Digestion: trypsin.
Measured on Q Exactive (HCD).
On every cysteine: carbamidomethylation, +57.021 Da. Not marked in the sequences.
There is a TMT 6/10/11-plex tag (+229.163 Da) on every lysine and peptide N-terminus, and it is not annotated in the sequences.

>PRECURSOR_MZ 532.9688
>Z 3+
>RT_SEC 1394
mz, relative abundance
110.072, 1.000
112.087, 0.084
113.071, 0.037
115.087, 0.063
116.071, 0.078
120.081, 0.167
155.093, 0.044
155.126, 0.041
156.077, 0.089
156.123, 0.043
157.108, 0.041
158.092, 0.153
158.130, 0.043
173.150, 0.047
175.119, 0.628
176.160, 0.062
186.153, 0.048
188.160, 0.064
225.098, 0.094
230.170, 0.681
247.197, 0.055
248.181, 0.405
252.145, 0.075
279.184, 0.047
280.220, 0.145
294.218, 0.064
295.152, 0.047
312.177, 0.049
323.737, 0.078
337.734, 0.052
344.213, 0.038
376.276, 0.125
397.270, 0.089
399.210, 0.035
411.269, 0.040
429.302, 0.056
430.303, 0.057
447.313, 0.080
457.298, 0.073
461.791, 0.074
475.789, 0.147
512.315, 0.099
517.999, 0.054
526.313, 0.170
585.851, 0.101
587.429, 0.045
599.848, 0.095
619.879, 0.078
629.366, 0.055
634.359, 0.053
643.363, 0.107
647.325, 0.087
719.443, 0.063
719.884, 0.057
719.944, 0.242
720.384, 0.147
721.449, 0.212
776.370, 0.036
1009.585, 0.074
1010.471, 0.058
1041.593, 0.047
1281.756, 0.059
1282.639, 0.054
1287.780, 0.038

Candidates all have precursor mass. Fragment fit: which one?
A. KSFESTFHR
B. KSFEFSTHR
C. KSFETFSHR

The answer is C.

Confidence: 99%
Ions assigned: H immonium at 110.072 | R-NH3 immonium at 112.087 | F immonium at 120.081 | y1-H2O at 157.108 | y1-NH3 at 158.092 | y1 at 175.119 | internal SH at 225.098 | tag ion at 230.170 | b1²⁺ at 294.218 | y2-NH3 at 295.152 | y2 at 312.177 | b2²⁺ at 337.734 | y3 at 399.210 | b3²⁺ at 411.269 | b4²⁺ at 475.789 | b5²⁺ at 526.313 | b1 at 587.429 | b6²⁺ at 599.848 | b7-H2O²⁺ at 634.359 | b7²⁺ at 643.363 | y5 at 647.325 | y6 at 776.370 | y8 at 1010.471